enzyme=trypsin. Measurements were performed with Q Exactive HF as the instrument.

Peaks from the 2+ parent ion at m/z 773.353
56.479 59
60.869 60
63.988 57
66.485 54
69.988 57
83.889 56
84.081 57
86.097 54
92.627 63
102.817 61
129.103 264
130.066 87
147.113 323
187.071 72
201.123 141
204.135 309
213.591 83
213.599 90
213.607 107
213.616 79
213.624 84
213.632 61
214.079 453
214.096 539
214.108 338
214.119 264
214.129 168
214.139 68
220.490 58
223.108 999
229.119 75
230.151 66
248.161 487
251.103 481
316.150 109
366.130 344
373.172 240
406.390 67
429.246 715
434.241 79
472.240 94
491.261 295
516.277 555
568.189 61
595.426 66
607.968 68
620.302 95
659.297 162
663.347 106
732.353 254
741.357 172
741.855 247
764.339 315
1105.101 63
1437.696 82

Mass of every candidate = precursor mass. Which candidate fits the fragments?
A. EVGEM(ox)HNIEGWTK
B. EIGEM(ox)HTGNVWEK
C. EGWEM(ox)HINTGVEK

Choice A, EVGEM(ox)HNIEGWTK.

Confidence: 99%
Annotated peaks: 147.113 -> y1+, 248.161 -> y2+, 434.241 -> y3+, 491.261 -> y4+, 620.302 -> y5+, 659.297 -> y11++, 229.119 -> b2+, 129.103 -> y1-H2O+, 230.151 -> y2-H2O+, 201.123 -> a2+, 741.357 -> precursor-CH4SO++, 764.339 -> precursor-H2O++, 84.081 -> immonium K-NH3, 86.097 -> immonium L/I, 741.855 -> precursor-CH4SO++ isotope